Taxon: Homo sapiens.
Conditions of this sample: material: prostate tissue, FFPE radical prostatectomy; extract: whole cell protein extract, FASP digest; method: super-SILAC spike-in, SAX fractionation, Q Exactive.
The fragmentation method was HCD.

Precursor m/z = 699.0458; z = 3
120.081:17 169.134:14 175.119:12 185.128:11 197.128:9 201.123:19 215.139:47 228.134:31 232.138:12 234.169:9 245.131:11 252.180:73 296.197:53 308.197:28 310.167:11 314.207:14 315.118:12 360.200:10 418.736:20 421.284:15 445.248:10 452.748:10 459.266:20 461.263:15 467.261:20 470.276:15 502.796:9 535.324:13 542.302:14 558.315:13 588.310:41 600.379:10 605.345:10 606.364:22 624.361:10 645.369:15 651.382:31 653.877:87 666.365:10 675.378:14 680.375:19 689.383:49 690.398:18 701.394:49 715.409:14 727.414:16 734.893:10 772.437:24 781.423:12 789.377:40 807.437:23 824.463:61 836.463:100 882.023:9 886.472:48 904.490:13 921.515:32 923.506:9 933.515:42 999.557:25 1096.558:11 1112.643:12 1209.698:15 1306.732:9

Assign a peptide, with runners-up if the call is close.
- VQFDEGLPPILNALEVQGR, probability 0.99

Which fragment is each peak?
120.081 immonium F; 175.119 y1; 228.134 b2; 232.138 y2; 308.197 LPP internal; 360.200 y3; 421.284 LPPI internal; 459.266 y4; 535.324 PPILN internal; 588.310 y5; 605.345 y11(2+); 606.364 PPILNA internal; 645.369 y12-17(2+); 653.877 y12(2+); 701.394 y6; 772.437 y7; 789.377 b7; 886.472 y8; 999.557 y9; 1096.558 b10; 1112.643 y10; 1209.698 y11; 1306.732 y12

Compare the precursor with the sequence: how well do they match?
We calculate m/z 699.0443, so the error is +2.2 ppm.